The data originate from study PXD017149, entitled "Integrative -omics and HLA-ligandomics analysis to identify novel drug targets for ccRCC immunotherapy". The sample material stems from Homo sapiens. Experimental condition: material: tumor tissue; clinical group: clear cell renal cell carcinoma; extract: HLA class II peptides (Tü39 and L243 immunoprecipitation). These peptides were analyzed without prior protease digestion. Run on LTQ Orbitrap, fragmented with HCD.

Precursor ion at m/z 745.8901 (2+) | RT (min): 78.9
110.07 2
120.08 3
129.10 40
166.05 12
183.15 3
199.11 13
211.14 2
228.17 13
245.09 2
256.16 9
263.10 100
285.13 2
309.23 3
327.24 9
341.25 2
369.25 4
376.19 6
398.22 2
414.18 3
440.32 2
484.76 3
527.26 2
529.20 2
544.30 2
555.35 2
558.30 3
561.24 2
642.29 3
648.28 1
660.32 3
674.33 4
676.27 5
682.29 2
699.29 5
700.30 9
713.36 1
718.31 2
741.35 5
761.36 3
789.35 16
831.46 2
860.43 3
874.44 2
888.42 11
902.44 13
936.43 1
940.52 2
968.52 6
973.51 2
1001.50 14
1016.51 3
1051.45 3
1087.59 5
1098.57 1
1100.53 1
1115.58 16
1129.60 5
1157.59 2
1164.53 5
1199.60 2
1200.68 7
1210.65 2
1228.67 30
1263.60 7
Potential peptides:
#1 VKVLDFEHFLPM[+15.9949] | 0.99
Error: +1.2 ppm
Explained intensity: 66%
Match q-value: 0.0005
Source protein: Myosin light polypeptide 6 (MYL6, P60660)
Position in protein: 62-73
Protein's organism: Homo sapiens
Neutral mass: 1489.766 Da
Matched peaks: 166.05 (y1 +M[+15.9949]), 263.10 (y2 +P), 376.19 (y3 +L), 660.32 (y5 +HF), 789.35 (y6 +E), 936.43 (y7 +F), 1051.45 (y8 +D), 1164.53 (y9 +L), 1263.60 (y10 +V), 228.17 (b2 +VK), 327.24 (b3 +V), 440.32 (b4 +L), 555.35 (b5 +D), 831.46 (b7 +FE), 968.52 (b8 +H), 484.76 (b8++), 1115.58 (b9 +F), 558.30 (b9++), 1228.67 (b10 +L), 199.11 (y2-CH4SO), 245.09 (y2-H2O), 1100.53 (y9-CH4SO), 1199.60 (y10-CH4SO), 211.14 (b2-NH3), 309.23 (b3-H2O), 1210.65 (b10-H2O), 940.52 (a8), 1087.59 (a9), 1200.68 (a10), 285.13 (int HF), 341.25 (int KVL), 398.22 (int HFL), 414.18 (int FEH), 527.26 (int EHFL), 529.20 (int DFEH), 561.24 (int FEHF), 110.07 (H immonium), 120.08 (F immonium)